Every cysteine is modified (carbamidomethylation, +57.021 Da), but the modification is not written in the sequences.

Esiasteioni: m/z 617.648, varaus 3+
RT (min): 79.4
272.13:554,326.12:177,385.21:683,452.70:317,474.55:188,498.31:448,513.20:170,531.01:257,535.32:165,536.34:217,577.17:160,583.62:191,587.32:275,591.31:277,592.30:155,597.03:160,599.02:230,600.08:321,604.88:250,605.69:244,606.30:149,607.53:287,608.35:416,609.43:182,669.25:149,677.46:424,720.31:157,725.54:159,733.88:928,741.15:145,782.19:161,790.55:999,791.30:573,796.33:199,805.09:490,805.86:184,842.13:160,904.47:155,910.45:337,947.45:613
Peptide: AGDFDTALGVYNEIIPR [99%]
Formula: C83H127N21O27
Calculated monoisotopic mass: 1849.9210 Da
Residues whose order the peaks leave open: A1-A7, G9-V10, Y11-E13, P16-R17
Interpreted peaks: 272.13 y2, 385.21 y3, 498.31 y4, 904.47 y7, 452.70 y7(2+), 531.01 y9(2+), 587.32 y10(2+), 791.30 b8, 947.45 b10, 677.46 b13(2+), 733.88 b14(2+), 790.55 b15(2+)

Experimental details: enzyme=trypsin. Peptide fragmentation: CID. The fragment scans are low resolution (about ±0.5 m/z).